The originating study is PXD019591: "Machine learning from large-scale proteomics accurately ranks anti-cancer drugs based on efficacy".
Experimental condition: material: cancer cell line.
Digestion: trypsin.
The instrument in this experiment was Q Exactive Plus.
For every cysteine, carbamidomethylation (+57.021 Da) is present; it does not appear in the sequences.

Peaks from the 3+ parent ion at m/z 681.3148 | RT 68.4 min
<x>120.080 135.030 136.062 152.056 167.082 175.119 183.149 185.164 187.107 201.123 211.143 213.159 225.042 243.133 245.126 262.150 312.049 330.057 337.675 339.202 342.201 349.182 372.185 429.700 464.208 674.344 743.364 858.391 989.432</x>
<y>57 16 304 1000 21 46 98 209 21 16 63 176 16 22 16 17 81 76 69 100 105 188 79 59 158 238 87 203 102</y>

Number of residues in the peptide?
A total of 17 residues.

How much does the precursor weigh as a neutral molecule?
That works out to 2040.923 Da: (m/z − 1.00728) × 3.

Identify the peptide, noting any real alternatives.
VLEFPLQQMDS[+79.9663]PLDSSR
Posterior probability: 0.99

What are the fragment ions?
y_6 674.344
a_2 185.164
y_8-H3PO4 858.391
y_3 349.182
b_2 213.159
y_4 464.208
b_3 342.201
y_9-H3PO4 989.432
int PLQ 339.202
int PL-CO 183.149
y_7-H3PO4 743.364
y_7-H3PO4(2+) 372.185
y_6(2+) 337.675
int PL 211.143
y_8-H3PO4(2+) 429.700
F immonium 120.080
y_1 175.119
int LE 243.133
y_2 262.150
y_2-NH3 245.126

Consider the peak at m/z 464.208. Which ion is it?
It is y_4 at m/z 464.208: the last 4 residues (DSSR), charge 1+.

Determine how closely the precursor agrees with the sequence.
Calc. m/z 681.3149, error -0.1 ppm.

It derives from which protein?
Translation initiation factor eIF2B subunit epsilon (EIF2B5, Q13144), residues 600 to 616.